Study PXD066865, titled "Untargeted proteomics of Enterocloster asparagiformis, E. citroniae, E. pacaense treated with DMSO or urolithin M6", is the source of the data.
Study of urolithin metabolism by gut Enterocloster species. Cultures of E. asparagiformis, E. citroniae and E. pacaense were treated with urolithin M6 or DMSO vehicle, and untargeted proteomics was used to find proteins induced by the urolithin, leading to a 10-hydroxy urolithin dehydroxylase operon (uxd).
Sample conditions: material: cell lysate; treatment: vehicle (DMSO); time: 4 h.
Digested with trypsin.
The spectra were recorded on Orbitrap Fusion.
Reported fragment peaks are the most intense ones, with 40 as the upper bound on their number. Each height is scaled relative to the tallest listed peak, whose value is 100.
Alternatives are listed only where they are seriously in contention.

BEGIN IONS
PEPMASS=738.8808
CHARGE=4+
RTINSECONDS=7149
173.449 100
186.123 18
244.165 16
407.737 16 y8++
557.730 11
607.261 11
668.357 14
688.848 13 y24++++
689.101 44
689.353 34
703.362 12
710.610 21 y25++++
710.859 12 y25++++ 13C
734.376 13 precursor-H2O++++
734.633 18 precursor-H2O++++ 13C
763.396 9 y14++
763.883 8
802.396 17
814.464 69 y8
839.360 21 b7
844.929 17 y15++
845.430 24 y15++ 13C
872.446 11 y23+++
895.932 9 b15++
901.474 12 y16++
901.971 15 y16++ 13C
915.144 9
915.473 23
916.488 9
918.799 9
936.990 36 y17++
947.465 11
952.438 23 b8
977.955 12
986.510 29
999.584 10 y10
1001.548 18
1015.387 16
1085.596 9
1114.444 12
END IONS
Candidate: LSHENEEIKALYSEFYGKPLSGLAEK
Match confidence: 90%
Elemental formula: C134H206N32O43
Monoisotopic mass: 2951.4917 Da
Matched intensity: 44%
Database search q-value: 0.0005
Protein: [FeFe] hydrogenase, group A (WMQ36_16915, A0ABV1D8E1)
Position in protein: 417-442
Organism: Enterocloster hominis
Neutral mass: 2951.494 Da